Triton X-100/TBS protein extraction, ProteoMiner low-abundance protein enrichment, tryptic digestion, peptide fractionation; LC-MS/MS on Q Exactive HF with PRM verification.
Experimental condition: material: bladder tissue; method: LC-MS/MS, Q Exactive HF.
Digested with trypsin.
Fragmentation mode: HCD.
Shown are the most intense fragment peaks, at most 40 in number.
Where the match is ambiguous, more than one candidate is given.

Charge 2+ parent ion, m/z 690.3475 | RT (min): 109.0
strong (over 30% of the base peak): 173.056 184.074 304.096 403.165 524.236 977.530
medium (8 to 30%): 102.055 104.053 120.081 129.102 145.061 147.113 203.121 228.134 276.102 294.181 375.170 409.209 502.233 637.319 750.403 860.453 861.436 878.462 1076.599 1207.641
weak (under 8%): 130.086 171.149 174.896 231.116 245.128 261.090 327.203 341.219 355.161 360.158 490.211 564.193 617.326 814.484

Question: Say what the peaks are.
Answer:
mz,ion
147.113,y1+
294.181,y2+
409.209,y3+
524.236,y4+
637.319,y5+
750.403,y6+
878.462,y7+
977.530,y8+
1076.599,y9+
1207.641,y10+
173.056,b1+
304.096,b2+
403.165,b3+
502.233,b4+
129.102,y1-H2O+
130.086,y1-NH3+
860.453,y7-H2O+
861.436,y7-NH3+
145.061,a1+
276.102,a2+
375.170,a3+
203.121,int(MV-CO)
228.134,int(VQ)
231.116,int(MV)
327.203,int(VVQ)
341.219,int(VQL)
102.055,E immonium
104.053,M immonium
120.081,F immonium

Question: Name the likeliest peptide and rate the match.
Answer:
#1 [+43.0058]-EMVVQLLDDFK (very high, 99%)

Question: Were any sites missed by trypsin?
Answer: No missed cleavages.

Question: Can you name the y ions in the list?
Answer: y1, y2, y3, y4, y5, y6, y7, y8, y9 and y10.